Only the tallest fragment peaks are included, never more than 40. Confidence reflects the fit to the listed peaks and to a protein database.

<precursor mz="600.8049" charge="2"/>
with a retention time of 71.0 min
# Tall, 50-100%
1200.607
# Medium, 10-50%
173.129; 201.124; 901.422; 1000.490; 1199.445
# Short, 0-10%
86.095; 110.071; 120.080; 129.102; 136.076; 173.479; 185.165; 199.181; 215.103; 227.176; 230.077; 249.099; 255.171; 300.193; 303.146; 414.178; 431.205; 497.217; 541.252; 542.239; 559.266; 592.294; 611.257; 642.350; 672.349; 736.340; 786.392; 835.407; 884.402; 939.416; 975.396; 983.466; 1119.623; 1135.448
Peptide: SLVDNIQQHF, probability 99%
Molecular formula: C53H81N15O17
Calculated mass: 1199.5935 Da
Mass error: +1.5 ppm
Bonds covered: 7 of 9
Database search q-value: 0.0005
From protein: Acidic fibroblast growth factor intracellular-binding protein (FIBP, O43427)
Protein positions: 154-163
Precursor neutral mass: 1199.595 Da
Annotation: y2 = 303.146 | y3 = 431.205 | y4 = 559.266 | y5 = 672.349 | y6 = 786.392 | y7 = 901.422 | y8 = 1000.490 | b2 = 201.124 | b3 = 300.193 | b6 = 642.350 | y3-NH3 = 414.178 | y4-H2O = 541.252 | y4-NH3 = 542.239 | y7-NH3 = 884.402 | y8-NH3 = 983.466 | a2 = 173.129 | prec-NH3^2 = 592.294 | prec = 1200.607 | int. VD = 215.103 | int. DN = 230.077 | immonium L/I = 86.095 | immonium H = 110.071 | immonium F = 120.080

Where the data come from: Sample species: Homo sapiens. Sample conditions: run type: fraction series; strain: SK-N-MC expressing HLA-A*02:01; material: cells; health: Ewing sarcoma; treatment: untreated; extract: HLA class I peptides (bb7.2 immunoprecipitation); fraction: 3. No protease was added before measurement. Which instrument? Orbitrap Fusion.